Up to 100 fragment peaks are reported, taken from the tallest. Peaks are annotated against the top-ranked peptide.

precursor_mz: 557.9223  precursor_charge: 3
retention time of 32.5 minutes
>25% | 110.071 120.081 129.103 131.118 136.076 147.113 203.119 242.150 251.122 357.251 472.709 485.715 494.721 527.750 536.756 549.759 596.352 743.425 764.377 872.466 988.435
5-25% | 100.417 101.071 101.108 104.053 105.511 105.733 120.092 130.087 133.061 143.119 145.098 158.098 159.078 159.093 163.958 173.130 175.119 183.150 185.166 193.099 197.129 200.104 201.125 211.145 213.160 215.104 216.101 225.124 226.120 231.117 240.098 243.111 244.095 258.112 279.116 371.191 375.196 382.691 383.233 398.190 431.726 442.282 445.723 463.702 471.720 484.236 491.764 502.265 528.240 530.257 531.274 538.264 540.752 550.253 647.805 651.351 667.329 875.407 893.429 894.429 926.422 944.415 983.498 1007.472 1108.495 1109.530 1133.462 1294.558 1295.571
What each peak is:
101.108 → immonium K
104.053 → immonium M
110.071 → immonium H
120.081 → immonium F
129.103 → y1-18
130.087 → y1-17
136.076 → immonium Y
147.113 → y1
251.122 → a2
279.116 → b2
382.691 → y6^2
530.257 → y4
667.329 → y5
764.377 → y6
875.407 → y7-18
893.429 → y7
894.429 → y7+i
1007.472 → y8
1108.495 → y9
1294.558 → y11
1295.571 → y11+i
Possible peptides:
  FMVDATNEPHYGYK: very strong, 99%
Modifications: none; Theoretical neutral mass: 1670.7399 Da; Error: +3.1 ppm; Bond coverage: 9 of 13; Protein match: Glutathione S-transferase omega-like 2 (ECM4, P36156); Position in protein: 126-139; Species: Saccharomyces cerevisiae; Order not fixed by the main ion series: F1-M2, D4-A5, Y11-Y13
Probable co-eluting peptide: LQEFPQPVR, 2+, precursor 557.31. Ions: y1 175.119, b2 242.150, b3 371.191, y5 596.352, y6 743.425, y7 872.466

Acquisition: The sample analysed here came from Saccharomyces cerevisiae. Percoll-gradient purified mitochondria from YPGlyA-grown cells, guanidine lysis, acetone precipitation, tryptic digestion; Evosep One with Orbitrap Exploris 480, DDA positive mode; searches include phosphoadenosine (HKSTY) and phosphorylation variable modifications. Enzyme used for proteolysis: trypsin. The data were collected using HCD fragmentation.